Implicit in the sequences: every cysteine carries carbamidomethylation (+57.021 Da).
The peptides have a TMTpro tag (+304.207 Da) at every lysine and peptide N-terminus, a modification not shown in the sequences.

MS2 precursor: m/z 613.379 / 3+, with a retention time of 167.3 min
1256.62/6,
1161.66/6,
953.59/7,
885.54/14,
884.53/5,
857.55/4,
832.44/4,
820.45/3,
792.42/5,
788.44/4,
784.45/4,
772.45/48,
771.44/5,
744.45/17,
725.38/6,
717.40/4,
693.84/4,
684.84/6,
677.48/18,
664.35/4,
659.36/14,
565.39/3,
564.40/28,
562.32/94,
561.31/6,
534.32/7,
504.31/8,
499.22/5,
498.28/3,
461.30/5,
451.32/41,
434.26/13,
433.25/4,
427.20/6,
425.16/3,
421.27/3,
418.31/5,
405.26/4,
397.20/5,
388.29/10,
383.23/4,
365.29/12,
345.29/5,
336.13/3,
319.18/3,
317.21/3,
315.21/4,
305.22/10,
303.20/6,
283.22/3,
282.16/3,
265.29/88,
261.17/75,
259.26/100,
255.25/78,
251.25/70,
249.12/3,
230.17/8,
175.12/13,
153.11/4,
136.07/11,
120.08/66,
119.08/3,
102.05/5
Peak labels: 451.32 -> y1; 564.40 -> y2; 677.48 -> y3; 953.59 -> y5; 434.26 -> b1; 562.32 -> b2; 659.36 -> b3; 772.45 -> b4; 885.54 -> b5; 1161.66 -> b7; 534.32 -> a2; 744.45 -> a4; 120.08 -> immonium F
Putative peptide: EQPLLFELLK (99%)
Modified residues: only the fixed ones; Molecular formula: C75[13C]14H146N14[15N]4O22; Calculated monoisotopic mass: 1837.1210 Da; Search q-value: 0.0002; Source protein: Integrator complex subunit 5 (Ints5, G3I063); Protein's organism: Cricetulus griseus; Precursor neutral mass: 1837.115 Da; Order not fixed by the main ion series: F6-E7

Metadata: Organism of origin: Cricetulus griseus. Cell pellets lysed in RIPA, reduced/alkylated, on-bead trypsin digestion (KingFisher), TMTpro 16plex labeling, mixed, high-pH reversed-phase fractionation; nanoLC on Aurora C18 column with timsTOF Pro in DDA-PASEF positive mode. Experimental condition: run type: fraction series; strain: CHO-K1 GS; material: cells; extract: tryptic peptides, high pH reversed-phase fraction; fraction: fraction 3. Enzyme: trypsin. Instrument of acquisition: timsTOF Pro.